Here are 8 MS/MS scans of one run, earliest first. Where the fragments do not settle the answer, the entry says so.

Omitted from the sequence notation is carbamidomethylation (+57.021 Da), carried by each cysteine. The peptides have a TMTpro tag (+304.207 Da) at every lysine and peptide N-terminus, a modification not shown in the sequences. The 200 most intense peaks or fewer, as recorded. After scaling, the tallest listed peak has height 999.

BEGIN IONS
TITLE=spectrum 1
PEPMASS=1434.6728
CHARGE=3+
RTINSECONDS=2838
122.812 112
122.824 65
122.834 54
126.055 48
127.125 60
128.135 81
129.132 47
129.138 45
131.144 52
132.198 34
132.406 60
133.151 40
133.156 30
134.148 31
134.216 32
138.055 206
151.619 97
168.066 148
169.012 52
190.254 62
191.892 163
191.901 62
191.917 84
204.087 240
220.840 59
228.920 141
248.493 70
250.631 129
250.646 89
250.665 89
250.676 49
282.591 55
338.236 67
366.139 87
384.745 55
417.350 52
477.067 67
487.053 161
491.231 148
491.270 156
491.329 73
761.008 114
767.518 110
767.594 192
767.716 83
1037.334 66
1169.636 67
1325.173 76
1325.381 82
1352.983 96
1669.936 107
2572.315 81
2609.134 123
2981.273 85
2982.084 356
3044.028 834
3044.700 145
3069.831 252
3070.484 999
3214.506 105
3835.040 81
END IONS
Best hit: no peptide assigned
Precursor neutral mass: 4300.997 Da

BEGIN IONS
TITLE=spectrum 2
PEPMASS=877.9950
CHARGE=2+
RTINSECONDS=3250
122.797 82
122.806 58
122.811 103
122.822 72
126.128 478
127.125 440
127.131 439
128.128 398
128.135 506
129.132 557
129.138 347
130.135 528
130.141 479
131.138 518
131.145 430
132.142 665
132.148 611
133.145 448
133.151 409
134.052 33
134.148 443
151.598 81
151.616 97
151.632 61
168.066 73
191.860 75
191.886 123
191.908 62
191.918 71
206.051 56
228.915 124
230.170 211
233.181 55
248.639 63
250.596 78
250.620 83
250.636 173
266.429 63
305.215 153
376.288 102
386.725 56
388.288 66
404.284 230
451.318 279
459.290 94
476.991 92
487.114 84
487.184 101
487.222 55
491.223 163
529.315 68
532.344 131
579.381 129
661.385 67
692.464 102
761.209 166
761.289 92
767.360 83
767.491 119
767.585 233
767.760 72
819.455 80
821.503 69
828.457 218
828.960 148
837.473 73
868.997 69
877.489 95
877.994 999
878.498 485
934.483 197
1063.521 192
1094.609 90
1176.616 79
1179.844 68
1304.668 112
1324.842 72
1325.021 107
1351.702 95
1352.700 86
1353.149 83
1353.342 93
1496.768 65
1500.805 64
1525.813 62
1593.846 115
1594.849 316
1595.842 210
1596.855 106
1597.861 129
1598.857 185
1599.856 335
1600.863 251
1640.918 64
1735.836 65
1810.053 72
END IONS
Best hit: VQESADELQK, 0.99
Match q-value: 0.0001 | Precursor neutral mass: 1753.975 Da
Assigned peaks:
126.128  reporter
127.125  reporter
127.131  reporter
128.128  reporter
128.135  reporter
129.132  reporter
129.138  reporter
130.135  reporter
130.141  reporter
131.138  reporter
131.145  reporter
132.142  reporter
132.148  reporter
133.145  reporter
133.151  reporter
134.148  reporter
305.215  whole tag
376.288  a1
404.284  b1
451.318  y1
532.344  b2
579.381  y2
661.385  b3
692.464  y3
819.455  b5
821.503  y4
868.997  precursor-H2O++
877.994  precursor++
878.498  precursor++ isotope
934.483  b6
1063.521  b7
1094.609  y7
1176.616  b8
1304.668  b9
1351.702  y9
1352.700  y9 isotope

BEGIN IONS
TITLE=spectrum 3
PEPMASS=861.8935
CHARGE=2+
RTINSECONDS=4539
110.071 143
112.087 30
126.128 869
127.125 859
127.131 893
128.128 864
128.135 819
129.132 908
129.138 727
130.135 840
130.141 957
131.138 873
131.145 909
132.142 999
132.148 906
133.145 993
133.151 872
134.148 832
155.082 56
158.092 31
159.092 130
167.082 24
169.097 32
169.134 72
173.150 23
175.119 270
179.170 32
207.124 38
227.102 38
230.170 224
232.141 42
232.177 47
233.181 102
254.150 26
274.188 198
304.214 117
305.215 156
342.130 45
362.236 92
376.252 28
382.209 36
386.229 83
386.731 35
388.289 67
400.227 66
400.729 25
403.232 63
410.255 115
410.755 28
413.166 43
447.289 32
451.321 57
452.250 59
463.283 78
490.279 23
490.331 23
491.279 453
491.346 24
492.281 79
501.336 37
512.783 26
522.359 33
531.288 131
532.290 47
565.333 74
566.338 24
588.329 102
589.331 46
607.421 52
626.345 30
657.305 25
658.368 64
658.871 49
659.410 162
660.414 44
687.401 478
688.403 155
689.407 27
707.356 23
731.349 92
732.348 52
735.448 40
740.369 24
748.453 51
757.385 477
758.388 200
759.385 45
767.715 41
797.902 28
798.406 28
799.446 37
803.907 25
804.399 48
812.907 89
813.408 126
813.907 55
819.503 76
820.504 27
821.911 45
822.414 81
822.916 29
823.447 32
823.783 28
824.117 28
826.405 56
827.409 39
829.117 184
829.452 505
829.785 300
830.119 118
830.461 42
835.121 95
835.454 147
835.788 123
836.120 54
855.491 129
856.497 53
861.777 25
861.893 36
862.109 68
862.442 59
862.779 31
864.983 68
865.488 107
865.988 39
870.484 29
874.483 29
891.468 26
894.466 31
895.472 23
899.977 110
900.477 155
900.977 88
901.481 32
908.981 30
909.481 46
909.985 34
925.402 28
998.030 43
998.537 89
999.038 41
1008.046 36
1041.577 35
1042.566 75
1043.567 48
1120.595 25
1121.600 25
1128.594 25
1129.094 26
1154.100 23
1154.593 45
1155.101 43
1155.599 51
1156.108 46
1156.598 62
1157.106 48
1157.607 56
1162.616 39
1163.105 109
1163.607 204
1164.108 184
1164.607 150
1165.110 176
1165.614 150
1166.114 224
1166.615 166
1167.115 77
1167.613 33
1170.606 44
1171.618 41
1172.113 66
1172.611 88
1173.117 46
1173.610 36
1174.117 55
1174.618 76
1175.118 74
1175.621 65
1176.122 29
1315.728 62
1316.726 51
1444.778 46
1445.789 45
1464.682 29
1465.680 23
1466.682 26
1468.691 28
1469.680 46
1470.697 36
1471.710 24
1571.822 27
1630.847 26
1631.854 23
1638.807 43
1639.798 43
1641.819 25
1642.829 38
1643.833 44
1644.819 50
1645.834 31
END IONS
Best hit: unassigned
Precursor neutral mass: 1721.772 Da

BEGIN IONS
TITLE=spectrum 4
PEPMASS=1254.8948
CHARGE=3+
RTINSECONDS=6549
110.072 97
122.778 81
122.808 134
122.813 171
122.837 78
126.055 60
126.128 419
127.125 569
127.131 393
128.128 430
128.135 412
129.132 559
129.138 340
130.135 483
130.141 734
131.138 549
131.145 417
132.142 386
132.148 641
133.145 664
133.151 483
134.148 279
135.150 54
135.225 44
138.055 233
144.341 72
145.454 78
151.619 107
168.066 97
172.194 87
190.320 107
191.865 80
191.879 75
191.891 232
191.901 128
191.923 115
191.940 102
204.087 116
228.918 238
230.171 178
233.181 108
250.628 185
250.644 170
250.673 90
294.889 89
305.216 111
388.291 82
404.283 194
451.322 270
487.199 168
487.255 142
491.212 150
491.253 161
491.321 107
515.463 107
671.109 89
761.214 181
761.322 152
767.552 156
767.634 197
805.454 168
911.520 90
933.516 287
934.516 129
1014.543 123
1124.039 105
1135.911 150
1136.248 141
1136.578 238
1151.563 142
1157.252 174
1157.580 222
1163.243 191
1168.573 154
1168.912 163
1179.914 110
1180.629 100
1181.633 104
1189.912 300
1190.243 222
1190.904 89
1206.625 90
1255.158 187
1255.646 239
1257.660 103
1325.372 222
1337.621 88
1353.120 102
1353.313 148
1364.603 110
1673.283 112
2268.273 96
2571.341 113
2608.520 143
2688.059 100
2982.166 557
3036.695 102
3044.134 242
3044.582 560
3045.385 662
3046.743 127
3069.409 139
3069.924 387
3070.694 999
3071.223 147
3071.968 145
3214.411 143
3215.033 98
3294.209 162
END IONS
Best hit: no confident match
Precursor neutral mass: 3761.663 Da

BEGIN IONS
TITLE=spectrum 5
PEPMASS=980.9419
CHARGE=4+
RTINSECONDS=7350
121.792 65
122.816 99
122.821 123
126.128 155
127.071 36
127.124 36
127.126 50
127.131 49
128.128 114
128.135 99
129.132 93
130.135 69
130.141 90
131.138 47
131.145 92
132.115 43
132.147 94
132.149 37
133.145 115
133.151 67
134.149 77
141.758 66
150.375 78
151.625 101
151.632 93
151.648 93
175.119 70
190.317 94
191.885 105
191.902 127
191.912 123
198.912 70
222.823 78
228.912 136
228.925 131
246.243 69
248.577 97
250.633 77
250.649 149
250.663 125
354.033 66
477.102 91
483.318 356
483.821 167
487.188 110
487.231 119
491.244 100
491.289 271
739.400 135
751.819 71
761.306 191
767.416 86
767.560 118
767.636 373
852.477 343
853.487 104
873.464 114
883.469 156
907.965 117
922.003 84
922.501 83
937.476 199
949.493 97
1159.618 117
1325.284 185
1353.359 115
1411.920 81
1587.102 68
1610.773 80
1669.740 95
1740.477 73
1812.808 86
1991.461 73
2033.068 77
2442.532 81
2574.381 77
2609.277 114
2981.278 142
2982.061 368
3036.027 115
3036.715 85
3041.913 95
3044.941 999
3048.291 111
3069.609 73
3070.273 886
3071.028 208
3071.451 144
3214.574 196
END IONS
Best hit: unidentified
Precursor neutral mass: 3919.738 Da

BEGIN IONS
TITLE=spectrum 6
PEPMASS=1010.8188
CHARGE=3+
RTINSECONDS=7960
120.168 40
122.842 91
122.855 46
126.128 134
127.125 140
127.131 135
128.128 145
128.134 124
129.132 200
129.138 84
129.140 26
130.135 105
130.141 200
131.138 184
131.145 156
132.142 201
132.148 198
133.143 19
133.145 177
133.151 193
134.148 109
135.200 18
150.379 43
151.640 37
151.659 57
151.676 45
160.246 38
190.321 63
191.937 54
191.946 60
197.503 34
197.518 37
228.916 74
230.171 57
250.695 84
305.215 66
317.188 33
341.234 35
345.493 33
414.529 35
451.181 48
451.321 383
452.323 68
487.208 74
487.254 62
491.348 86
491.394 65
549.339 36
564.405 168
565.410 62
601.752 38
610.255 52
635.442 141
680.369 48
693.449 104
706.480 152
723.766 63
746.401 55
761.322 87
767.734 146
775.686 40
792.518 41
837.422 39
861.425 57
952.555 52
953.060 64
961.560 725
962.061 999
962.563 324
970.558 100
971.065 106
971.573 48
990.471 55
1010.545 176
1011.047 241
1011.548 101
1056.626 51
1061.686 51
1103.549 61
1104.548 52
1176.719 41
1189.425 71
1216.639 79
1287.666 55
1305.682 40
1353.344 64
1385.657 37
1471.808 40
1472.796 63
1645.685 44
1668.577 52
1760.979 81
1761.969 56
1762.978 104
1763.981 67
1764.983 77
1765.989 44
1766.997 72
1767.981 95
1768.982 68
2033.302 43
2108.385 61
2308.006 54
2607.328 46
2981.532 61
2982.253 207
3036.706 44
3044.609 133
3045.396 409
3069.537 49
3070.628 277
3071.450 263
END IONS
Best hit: DEDNS(+79.97)DEQESSGAIIYTVELK, 0.90
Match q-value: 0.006 | Precursor neutral mass: 3029.435 Da
Assigned peaks:
126.128  reporter
127.125  reporter
127.131  reporter
128.128  reporter
128.134  reporter
129.132  reporter
129.138  reporter
129.140  reporter
130.135  reporter
130.141  reporter
131.138  reporter
131.145  reporter
132.142  reporter
132.148  reporter
133.143  reporter
133.145  reporter
133.151  reporter
134.148  reporter
305.215  whole tag
451.321  y1
452.323  y1 isotope
564.405  y2
565.410  y2 isotope
693.449  y3
761.322  b4-NH3
792.518  y4
1056.626  y6
1189.425  b7

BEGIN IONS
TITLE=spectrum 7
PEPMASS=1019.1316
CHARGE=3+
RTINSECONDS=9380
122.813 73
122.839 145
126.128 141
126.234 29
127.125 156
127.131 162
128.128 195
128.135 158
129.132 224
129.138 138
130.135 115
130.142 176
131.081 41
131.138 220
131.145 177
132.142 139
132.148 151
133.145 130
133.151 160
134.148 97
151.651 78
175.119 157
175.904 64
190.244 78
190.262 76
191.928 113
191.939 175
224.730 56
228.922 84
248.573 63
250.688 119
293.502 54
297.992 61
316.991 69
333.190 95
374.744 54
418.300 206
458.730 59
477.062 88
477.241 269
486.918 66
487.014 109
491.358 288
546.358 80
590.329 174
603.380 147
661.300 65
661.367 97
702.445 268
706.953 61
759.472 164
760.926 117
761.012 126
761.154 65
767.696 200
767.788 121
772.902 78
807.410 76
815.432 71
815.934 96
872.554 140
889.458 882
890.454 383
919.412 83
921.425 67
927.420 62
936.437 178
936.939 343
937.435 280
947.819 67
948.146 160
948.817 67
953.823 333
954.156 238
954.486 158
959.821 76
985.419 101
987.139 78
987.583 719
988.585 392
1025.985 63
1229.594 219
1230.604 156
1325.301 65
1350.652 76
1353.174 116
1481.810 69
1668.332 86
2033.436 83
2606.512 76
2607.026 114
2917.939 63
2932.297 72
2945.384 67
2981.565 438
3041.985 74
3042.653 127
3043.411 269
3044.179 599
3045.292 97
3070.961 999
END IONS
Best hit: no reliable match
Precursor neutral mass: 3054.373 Da

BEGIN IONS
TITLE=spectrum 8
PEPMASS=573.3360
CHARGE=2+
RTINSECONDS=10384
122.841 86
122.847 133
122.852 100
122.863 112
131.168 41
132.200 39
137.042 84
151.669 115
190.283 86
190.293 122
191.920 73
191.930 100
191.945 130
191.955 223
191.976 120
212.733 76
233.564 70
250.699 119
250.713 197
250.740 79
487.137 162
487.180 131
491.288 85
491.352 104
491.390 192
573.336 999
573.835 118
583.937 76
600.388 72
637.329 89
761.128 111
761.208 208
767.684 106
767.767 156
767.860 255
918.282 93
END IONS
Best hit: no peptide assigned
Precursor neutral mass: 1144.657 Da

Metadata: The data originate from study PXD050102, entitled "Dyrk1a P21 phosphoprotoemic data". This one is from Mus musculus. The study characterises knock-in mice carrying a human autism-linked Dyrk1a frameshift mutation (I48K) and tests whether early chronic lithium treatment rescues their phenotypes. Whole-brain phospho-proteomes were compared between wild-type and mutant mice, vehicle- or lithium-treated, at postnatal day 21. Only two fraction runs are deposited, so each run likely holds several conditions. Sample details: material: whole brain; time: postnatal day 21; extract: phosphopeptide immunoaffinity enrichment. The digesting enzyme was trypsin. The instrument was Orbitrap Fusion, and the fragmentation method was HCD.